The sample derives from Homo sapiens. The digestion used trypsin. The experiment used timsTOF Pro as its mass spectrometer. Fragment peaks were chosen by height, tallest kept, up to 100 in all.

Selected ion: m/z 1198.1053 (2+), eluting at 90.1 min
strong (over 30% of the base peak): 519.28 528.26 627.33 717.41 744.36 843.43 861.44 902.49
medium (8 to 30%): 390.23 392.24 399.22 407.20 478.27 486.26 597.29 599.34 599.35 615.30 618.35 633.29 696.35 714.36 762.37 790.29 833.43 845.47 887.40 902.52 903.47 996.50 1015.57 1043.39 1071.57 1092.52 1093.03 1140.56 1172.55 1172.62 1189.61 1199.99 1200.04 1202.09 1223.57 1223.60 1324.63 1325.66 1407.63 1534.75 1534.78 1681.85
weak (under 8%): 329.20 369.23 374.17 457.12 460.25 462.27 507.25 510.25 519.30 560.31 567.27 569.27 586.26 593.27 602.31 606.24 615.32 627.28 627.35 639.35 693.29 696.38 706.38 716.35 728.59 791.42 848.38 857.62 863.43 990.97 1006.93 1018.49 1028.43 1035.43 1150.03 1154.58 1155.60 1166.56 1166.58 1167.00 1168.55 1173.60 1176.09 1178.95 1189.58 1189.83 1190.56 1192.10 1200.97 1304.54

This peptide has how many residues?
22 residues long.

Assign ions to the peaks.
b8 = 861.44; y4 = 519.28; y6 = 717.41; b6 = 627.33; b5 = 528.26; y8 = 902.49; b8-H2O = 843.43; int PLTGC(+47.98)L = 633.29; y5 = 618.35; y7 = 845.47; b7-H2O = 696.35; y12 = 1324.63; y3 = 390.23; y14 = 1534.78; a6 = 599.34; y9 = 1015.57; y11 = 1223.60; b7 = 714.36; b11 = 1172.62; b4 = 399.22; b10 = 1071.57; y15 = 1681.85; prec-NH3^2 = 1189.61; a8 = 833.43; b5-H2O = 510.25; y10 = 1166.56

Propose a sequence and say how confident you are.
1. VLGEEVSFPLTGC(+47.98)LGQVVEDKK (90%)